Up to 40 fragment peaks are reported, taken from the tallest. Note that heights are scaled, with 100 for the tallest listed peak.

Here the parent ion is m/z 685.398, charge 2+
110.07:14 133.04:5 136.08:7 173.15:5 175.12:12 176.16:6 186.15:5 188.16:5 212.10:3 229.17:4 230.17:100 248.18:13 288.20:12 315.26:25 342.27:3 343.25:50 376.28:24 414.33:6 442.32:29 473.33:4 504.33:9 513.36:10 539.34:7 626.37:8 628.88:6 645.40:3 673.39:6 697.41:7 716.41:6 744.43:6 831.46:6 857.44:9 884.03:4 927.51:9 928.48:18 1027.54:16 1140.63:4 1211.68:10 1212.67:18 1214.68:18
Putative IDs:
  (tmt)-IVAC(cam)ASYK(tmt): 0.99
Mods: a TMT 6/10/11-plex tag on the N-terminus, carbamidomethylation on C4 and a TMT 6/10/11-plex tag on K8; Molecular formula: C56[13C]8H106N12[15N]2O16S; Calculated monoisotopic mass: 1368.7841 Da; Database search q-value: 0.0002; Observed mass: 1368.781 Da
Fragment matches:
| m/z | ion |
|---|---|
| 376.28 | y1 |
| 539.34 | y2 |
| 626.37 | y3 |
| 697.41 | y4 |
| 857.44 | y5 |
| 928.48 | y6 |
| 1027.54 | y7 |
| 343.25 | b1 |
| 442.32 | b2 |
| 513.36 | b3 |
| 673.39 | b4 |
| 744.43 | b5 |
| 831.46 | b6 |
| 315.26 | a1 |
| 414.33 | a2 |
| 645.40 | a4 |
| 133.04 | imm. C(cam) |
| 136.08 | imm. Y |
| 230.17 | intact tag |

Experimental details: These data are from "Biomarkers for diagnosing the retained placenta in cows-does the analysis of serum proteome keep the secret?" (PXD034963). Sample from Bos taurus. The sample: material: serum; time: 12-24 h after calving; mixed groups: retained placenta and physiologic puerperium samples plus pooled internal standard. Digest: trypsin. Data were collected on Q Exactive.